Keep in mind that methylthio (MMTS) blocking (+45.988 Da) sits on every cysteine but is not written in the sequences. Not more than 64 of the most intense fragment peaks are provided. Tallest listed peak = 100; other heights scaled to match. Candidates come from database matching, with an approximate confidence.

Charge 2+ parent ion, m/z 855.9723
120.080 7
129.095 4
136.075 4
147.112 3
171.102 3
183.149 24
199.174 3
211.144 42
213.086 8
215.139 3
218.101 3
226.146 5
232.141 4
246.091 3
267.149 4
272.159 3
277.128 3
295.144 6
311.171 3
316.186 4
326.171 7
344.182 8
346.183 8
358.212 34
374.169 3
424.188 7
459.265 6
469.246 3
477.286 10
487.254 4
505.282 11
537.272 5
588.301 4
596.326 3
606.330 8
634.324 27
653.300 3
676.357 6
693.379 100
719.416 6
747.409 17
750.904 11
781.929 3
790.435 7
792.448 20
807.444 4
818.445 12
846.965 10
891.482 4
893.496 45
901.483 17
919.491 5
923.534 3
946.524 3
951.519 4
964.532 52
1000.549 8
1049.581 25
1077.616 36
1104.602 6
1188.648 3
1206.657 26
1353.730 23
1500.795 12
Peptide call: PLFFELATVPHLNGR 0.99
Mods: none
Calculated monoisotopic mass: 1709.9253 Da
Explained intensity: 82%
Bond coverage: 13 of 14
Residues the ladder does not order: G14-R15
Fragment assignments: 232.141 is y2; 346.183 is y3; 459.265 is y4; 596.326 is y5; 693.379 is y6; 792.448 is y7; 893.496 is y8; 964.532 is y9; 1077.616 is y10; 1206.657 is y11; 1353.730 is y12; 1500.795 is y13; 750.904 is y13++; 807.444 is y14++; 211.144 is b2; 358.212 is b3; 505.282 is b4; 634.324 is b5; 747.409 is b6; 818.445 is b7; 919.491 is b8; 676.357 is y6-NH3; 946.524 is y9-H2O; 1188.648 is y11-H2O; 901.483 is b8-H2O; 1000.549 is b9-H2O; 183.149 is a2; 477.286 is a4; 606.330 is a5; 719.416 is a6; 846.965 is prec-H2O++; 267.149 is internal-FF-CO; 272.159 is internal-ATV; 295.144 is internal-FF; 424.188 is internal-FFE; 537.272 is internal-LFFE; 120.080 is imm(F)

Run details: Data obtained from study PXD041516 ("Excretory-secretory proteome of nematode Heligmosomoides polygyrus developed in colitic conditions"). Species sampled: Heligmosomoides polygyrus bakeri. Sample details: material: excretory-secretory products; time: L4 stage (6 days post infection). The enzyme used for digestion was trypsin. Instrument | LTQ Orbitrap Elite.